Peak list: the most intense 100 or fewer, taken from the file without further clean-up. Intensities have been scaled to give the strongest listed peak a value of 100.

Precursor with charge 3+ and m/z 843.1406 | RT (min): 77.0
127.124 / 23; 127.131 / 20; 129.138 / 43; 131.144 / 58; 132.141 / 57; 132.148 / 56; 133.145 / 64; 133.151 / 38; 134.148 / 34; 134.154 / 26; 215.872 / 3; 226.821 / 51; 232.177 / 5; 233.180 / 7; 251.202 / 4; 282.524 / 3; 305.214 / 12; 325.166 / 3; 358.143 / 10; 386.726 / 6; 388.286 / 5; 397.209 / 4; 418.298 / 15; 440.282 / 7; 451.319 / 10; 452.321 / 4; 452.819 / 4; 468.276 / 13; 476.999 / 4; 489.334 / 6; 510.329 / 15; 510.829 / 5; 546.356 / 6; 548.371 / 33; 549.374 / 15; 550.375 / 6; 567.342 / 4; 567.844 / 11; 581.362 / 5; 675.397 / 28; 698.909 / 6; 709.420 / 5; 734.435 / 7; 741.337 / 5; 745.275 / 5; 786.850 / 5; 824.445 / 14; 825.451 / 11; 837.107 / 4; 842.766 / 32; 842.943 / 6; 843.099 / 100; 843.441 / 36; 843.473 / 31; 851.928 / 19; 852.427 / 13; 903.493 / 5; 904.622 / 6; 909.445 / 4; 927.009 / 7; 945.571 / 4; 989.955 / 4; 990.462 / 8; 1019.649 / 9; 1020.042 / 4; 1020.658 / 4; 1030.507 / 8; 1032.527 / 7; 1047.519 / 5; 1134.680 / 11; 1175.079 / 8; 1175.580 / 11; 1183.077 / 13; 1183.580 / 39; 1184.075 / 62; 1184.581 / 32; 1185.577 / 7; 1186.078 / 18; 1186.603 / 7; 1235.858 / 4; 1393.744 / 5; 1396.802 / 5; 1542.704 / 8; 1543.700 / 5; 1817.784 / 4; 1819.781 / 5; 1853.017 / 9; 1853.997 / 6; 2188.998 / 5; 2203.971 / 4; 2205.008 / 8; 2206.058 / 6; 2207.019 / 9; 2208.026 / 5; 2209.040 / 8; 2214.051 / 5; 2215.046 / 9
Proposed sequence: (tmtpro)-LAGEPMEVYVN(deam)DK(tmtpro)LIAR
Conf.: 0.99
Chemical formula: C101[13C]14H189N23[15N]4O33S
Mass error: -0.5 ppm
Taxon: Bdellovibrio bacteriovorus
Order taken from the database: P5-M6, Y9-V10, K13-R17
Peaks accounted for: reporter ion = 127.124, reporter ion = 127.131, reporter ion = 129.138, reporter ion = 131.144, reporter ion = 132.141, reporter ion = 132.148, reporter ion = 133.145, reporter ion = 133.151, reporter ion = 134.148, reporter ion = 134.154, intact tag = 305.214, int. EPM = 358.143, b1 = 418.298, b2 = 489.334, y6 2+ = 510.329, y6 2+ isotope = 510.829, b3 = 546.356, y7 2+ = 567.844, b4 = 675.397, y9 2+ = 698.909, b6 = 903.493, y5 = 904.622, y13 2+ = 927.009, y6 = 1019.649, y15 2+ = 1020.042, y6 isotope = 1020.658, b7 = 1032.527, y7 = 1134.680, b10 = 1393.744, y9 = 1396.802, y13 = 1853.017

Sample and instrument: Digestion enzyme: trypsin. Instrument of acquisition: Orbitrap Fusion Lumos.